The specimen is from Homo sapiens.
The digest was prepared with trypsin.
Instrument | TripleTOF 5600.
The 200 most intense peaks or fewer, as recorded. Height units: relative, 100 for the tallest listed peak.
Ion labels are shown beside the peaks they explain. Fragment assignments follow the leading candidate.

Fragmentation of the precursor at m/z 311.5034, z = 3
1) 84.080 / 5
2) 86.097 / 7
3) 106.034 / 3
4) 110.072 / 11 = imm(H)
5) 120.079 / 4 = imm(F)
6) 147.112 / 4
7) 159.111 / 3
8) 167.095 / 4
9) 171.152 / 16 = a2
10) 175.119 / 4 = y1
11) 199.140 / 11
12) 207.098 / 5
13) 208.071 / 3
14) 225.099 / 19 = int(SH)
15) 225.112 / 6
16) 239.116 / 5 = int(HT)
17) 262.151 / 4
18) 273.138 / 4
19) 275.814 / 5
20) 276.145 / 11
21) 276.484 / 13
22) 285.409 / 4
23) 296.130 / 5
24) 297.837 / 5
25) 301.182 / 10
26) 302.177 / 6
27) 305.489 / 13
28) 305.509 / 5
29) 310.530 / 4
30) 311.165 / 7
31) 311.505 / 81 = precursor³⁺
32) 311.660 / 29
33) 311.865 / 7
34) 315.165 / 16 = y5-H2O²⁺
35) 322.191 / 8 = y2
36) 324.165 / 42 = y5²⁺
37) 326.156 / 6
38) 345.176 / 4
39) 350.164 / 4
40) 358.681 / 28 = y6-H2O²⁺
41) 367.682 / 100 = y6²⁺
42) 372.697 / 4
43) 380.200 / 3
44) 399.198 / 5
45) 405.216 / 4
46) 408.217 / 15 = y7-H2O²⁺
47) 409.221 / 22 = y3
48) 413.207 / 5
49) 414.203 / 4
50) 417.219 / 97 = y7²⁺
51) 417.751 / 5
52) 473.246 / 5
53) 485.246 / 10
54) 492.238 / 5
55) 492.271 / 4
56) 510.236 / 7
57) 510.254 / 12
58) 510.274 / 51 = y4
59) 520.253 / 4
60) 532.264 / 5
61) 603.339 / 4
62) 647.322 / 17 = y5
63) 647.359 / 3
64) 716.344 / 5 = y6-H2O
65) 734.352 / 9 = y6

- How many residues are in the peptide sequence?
  It contains 8 residues.

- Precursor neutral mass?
  M = (m/z − 1.00728) × 3 = 931.488 Da.

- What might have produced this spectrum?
  VVSHTSFR (prob. 99%)

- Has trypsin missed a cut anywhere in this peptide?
  Count: 0.

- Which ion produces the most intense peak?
  The peak at m/z 367.682 is the ion y6²⁺, which here means the last 6 residues (SHTSFR), charge 2+.